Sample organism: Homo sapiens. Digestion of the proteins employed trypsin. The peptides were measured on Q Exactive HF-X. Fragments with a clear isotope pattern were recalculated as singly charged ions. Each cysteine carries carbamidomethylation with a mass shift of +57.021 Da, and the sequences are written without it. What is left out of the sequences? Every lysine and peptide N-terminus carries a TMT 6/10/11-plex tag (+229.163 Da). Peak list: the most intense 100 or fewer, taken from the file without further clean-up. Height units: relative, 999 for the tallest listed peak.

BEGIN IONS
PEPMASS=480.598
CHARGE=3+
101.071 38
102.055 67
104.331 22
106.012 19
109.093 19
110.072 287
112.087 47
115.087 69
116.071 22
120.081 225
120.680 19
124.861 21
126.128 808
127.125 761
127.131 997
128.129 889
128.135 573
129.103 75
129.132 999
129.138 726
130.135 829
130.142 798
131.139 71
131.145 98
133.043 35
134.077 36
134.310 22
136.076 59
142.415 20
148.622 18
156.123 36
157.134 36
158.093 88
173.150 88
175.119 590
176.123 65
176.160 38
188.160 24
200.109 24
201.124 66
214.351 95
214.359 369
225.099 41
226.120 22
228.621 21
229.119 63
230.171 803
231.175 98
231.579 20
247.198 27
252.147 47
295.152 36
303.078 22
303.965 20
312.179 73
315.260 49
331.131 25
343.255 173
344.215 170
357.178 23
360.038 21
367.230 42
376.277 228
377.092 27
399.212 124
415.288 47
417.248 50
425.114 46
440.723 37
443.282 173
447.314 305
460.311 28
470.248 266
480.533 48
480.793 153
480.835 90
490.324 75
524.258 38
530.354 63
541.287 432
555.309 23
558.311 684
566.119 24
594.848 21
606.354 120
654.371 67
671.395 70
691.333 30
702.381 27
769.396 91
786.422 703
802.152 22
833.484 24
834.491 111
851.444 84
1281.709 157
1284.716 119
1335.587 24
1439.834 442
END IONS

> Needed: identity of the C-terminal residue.
Arginine (R)

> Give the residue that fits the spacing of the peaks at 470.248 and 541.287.
Delta = 71.039; match: alanine (A) (residue mass 71.037).

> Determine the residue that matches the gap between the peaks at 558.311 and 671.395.
The spacing of 113.084 matches leucine or isoleucine (L/I), whose residue mass is 113.084.

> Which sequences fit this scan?
NVDLDLAASHR 99%

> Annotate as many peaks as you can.
110.072 [immonium H]; 112.087 [immonium R-NH3]; 126.128 [reporter]; 127.125 [reporter]; 127.131 [reporter]; 128.129 [reporter]; 128.135 [reporter]; 129.132 [reporter]; 129.138 [reporter]; 130.135 [reporter]; 130.142 [reporter]; 131.139 [reporter]; 131.145 [reporter]; 158.093 [y1-NH3]; 175.119 [y1]; 176.123 [y1 isotope]; 200.109 [y3^2]; 201.124 [internal DL-CO]; 225.099 [internal SH]; 229.119 [internal DL]; 230.171 [intact tag]; 231.175 [intact tag isotope]; 295.152 [y2-NH3]; 312.179 [y2]; 344.215 [b1]; 399.212 [y3]; 415.288 [a2]; 443.282 [b2]; 470.248 [y4]; 524.258 [y5-NH3]; 541.287 [y5]; 558.311 [b3]; 654.371 [y6]; 671.395 [b4]; 769.396 [y7]; 786.422 [b5]

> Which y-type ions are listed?
y1, y2, y3, y4, y5, y6 and y7.

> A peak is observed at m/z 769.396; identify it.
mz=769.396; ion=y7; description=the last 7 residues (DLAASHR), charge 1+

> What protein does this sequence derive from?
Probable E3 ubiquitin-protein ligase HERC1 (HERC1, Q15751), residues 1533 to 1543.

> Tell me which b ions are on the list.
b1, b2, b3, b4 and b5.